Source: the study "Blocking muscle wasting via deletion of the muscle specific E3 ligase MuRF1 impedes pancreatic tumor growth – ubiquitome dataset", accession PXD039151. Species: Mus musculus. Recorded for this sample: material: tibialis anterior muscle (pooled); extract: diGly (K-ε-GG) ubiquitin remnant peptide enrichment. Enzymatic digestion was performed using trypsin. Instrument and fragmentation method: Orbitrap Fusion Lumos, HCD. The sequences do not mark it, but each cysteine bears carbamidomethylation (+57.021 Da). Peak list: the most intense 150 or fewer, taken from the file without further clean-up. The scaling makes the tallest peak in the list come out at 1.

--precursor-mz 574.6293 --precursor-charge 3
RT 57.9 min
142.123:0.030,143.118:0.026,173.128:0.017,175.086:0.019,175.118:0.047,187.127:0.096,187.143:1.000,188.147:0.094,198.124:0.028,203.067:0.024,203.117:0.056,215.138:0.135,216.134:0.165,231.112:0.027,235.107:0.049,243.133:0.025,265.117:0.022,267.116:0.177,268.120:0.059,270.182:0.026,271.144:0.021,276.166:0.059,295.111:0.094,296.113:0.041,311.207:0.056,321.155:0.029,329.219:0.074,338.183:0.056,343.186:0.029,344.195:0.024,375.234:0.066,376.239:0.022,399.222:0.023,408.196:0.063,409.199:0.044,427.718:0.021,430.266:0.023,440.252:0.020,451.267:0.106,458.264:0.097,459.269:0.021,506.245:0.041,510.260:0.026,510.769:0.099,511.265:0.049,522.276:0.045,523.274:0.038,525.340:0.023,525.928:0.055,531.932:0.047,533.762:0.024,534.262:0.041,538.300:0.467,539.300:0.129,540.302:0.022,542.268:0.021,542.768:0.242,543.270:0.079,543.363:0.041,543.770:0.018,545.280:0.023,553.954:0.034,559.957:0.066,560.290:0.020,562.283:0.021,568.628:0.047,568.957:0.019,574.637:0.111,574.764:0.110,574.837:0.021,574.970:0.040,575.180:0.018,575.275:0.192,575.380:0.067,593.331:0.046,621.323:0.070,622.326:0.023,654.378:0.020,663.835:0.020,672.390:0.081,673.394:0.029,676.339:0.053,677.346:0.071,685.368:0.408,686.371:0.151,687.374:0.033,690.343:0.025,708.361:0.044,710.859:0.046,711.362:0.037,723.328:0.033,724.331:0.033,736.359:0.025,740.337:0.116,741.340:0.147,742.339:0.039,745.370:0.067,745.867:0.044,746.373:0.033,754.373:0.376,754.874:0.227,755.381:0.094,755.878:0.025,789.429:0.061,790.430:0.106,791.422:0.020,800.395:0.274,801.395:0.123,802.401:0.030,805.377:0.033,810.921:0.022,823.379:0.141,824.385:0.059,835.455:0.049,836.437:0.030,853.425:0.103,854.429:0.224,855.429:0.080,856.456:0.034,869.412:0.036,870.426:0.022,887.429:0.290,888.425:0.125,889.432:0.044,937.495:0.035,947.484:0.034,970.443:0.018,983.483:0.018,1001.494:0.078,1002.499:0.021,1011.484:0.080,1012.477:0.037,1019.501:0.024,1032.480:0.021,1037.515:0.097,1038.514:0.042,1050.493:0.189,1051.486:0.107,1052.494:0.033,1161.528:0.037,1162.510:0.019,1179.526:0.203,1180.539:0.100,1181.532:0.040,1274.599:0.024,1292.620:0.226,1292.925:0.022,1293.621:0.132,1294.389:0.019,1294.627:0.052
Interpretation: TISKLEYSDFSIRY 0.99
Molecular formula: C79H120N18O25
Theoretical neutral mass: 1720.8672 Da
Mass error: -0.7 ppm
Backbone bonds with an ion: 12 of 13
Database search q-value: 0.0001
Neutral mass: 1720.866 Da
What each peak is:
187.14 a(2)
538.30 y(4)
685.37 y(5)
754.37 y(12)++
887.43 y(7)
800.40 y(6)
754.87 y(12)++ M+1
1292.62 y(10)
1179.53 y(9)
1050.49 y(8)
216.13 int(SK)
686.37 y(5) M+1
215.14 b(2)
1293.62 y(10) M+1
539.30 y(4) M+1
888.43 y(7) M+1
801.40 y(6) M+1
451.27 y(3)
1180.54 y(9) M+1
458.26 int(SKLE)
1037.52 b(9)
755.38 y(12)++ M+2
188.15 a(2) M+1
672.39 b(6)
329.22 int(ISK)
745.37 y(12)-H2O++
311.21 int(ISK-H2O)
338.18 y(2)
1294.63 y(10) M+2
235.11 int(FS)
835.46 b(7)
568.63 prec-H2O+++
710.86 y(11)++
889.43 y(7) M+2
745.87 y(12)-H2O++ M+1
1038.51 b(9) M+1
1161.53 y(9)-H2O
711.36 y(11)++ M+1
869.41 y(7)-H2O
746.37 y(12)-H2O++ M+2
687.37 y(5) M+2
802.40 y(6) M+2
321.16 y(2)-NH3
673.39 b(6) M+1
343.19 y(5)++
198.12 int(SK-H2O)
510.26 b(9)-H2O++
243.13 int(LE)
755.88 y(12)++ M+3
203.07 int(SD)
1274.60 y(10)-H2O
1019.50 b(9)-H2O
525.34 b(5)-H2O
430.27 b(4)
810.92 y(13)++
540.30 y(4) M+2
1032.48 y(8)-H2O
459.27 int(SKLE) M+1
654.38 b(6)-H2O
1162.51 y(9)-NH3
568.96 prec-H2O+++ M+1